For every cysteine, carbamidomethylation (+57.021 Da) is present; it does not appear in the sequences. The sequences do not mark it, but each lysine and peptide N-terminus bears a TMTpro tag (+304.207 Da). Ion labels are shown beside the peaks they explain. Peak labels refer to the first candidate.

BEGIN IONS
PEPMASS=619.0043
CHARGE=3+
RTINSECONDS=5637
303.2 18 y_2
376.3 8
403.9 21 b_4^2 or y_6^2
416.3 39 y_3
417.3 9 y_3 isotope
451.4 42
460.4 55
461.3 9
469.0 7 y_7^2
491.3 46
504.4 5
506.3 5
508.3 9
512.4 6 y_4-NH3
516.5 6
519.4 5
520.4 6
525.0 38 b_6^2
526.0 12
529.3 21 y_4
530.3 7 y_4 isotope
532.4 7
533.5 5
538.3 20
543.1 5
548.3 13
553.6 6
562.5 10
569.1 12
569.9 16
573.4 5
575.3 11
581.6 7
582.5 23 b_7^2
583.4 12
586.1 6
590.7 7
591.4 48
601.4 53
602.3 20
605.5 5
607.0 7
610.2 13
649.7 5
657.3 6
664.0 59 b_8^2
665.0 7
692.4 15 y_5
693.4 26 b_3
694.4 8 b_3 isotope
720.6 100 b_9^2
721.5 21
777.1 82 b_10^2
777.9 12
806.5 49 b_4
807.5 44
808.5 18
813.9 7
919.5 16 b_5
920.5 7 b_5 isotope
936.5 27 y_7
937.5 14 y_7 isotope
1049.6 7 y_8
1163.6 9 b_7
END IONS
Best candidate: CLDILEDYLIQR, high, 99%
Molecular formula: C76[13C]7H136N18[15N]2O25S | Calculated monoisotopic mass: 1853.9882 Da | Share of listed intensity explained: 50% | Cleavages seen: 8 of 11 | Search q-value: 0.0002 | Precursor neutral mass: 1853.991 Da

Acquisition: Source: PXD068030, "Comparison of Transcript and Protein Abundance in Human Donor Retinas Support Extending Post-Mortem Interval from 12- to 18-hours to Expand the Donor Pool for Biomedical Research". Sampled organism(s): Homo sapiens. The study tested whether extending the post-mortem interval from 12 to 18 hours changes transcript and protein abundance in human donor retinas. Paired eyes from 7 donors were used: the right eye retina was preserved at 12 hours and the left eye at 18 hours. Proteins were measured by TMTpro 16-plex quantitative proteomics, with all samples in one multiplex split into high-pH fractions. Sample details: material: retina (macular punch inferior to fovea); mixed in multiplex: post-mortem interval 12 h and 18 h, 7 donors; fraction: high pH fraction 27% acetonitrile. Proteins were cut into peptides with trypsin. Note that the data were acquired on Orbitrap Eclipse with CID fragmentation. Fragment tolerance: 0.5 m/z.